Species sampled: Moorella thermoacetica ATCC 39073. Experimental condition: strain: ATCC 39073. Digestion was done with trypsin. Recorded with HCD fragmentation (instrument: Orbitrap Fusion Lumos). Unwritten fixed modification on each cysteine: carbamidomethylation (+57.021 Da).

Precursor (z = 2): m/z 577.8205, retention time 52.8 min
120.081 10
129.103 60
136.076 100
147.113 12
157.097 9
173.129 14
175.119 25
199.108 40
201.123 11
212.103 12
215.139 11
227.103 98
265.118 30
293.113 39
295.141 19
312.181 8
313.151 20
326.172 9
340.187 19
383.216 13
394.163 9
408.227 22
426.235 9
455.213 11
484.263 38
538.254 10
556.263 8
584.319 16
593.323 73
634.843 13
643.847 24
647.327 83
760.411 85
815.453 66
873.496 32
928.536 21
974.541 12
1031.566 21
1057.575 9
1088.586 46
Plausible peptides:
* PELPEVETIK (prob. 0.90)
Modifications: none; Elemental formula: C52H87N11O18; Error: +2.9 ppm; Bonds covered: 4 of 9; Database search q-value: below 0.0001; Residues the ladder does not order: P4-I9
Peak assignments: {"129.103": "y1-H2O", "147.113": "y1", "199.108": "a2", "227.103": "b2", "326.172": "internal-PEV", "340.187": "b3", "408.227": "y7^2+", "455.213": "internal-PEVE", "556.263": "internal-PEVET", "815.453": "y7", "928.536": "y8", "1057.575": "y9"}